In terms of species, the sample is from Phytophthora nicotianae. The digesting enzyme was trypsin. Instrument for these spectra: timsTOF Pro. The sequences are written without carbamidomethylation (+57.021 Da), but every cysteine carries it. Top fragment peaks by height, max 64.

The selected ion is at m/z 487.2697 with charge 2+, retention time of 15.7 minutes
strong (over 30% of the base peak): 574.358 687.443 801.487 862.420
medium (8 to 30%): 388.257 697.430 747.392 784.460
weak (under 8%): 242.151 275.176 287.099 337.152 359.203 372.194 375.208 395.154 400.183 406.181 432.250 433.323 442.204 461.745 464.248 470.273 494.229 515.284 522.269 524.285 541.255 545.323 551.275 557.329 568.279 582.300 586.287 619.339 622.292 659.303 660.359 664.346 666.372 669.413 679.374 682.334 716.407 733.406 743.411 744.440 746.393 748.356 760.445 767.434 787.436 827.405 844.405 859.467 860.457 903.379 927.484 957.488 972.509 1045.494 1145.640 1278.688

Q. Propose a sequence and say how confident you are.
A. GDNLSVLQK
Chance of being right: 0.99

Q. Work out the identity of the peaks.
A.
- y5, 574.358
- y6, 687.443
- y7, 801.487
- y7-NH3, 784.460
- y3, 388.257
- y5-NH3, 557.329
- y2, 275.176
- b6, 586.287
- b6-H2O, 568.279
- b4, 400.183
- b3, 287.099
- int LQ, 242.151

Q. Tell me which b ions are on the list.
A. b3, b4 and b6.

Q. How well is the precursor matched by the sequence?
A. Since the calculated m/z is 487.2693, the error works out to +0.9 ppm.

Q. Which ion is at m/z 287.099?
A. Assignment for m/z 287.099: b3, i.e. the first 3 residues (GDN), charge 1+.

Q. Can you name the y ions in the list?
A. y2, y3, y5, y6 and y7.